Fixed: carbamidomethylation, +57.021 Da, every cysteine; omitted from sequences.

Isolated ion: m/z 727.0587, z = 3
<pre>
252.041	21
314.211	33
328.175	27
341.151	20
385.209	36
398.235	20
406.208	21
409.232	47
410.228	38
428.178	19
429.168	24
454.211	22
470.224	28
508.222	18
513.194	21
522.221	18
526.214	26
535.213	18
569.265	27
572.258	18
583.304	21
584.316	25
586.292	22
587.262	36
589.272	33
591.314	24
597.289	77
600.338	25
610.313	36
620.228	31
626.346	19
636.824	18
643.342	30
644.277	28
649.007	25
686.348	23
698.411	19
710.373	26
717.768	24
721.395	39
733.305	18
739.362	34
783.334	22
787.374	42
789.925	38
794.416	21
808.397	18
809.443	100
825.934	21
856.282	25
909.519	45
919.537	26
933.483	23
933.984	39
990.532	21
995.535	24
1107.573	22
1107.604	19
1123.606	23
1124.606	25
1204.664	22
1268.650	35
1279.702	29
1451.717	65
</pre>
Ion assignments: y3 at 409.232, y5 at 597.289, y6 at 710.373, y7 at 809.443, y9 at 995.535, y10 at 1123.606, y12 at 1279.702, y15(2+) at 789.925, y18(2+) at 933.483, b3 at 314.211, b8 at 787.374, y11-18 at 1204.664, b6-18 at 583.304, prec-17(3+) at 721.395, internal DLGV at 385.209, y18(2+) iso1 at 933.984, y10 iso1 at 1124.606
Interpretation: TVIDTAADLGVQSVVIGMPHR
Certainty: 0.99
Could also be: none in contention
Monoisotopic mass: 2178.1467 Da
Error: +3.5 ppm
Cleavages seen: 10 of 20
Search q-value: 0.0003
Protein: 2-oxoglutarate dehydrogenase, mitochondrial (CHLRE_12g537200v5, A0A2K3D581)
Species: Chlamydomonas reinhardtii
Observed mass: 2178.154 Da

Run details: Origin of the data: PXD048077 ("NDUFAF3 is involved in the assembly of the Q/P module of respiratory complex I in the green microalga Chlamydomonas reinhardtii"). Material from Chlamydomonas reinhardtii was analysed. Sample details: material: purified mitochondria; extract: immunoprecipitation eluate. The digestion used trypsin. Measured on Q Exactive.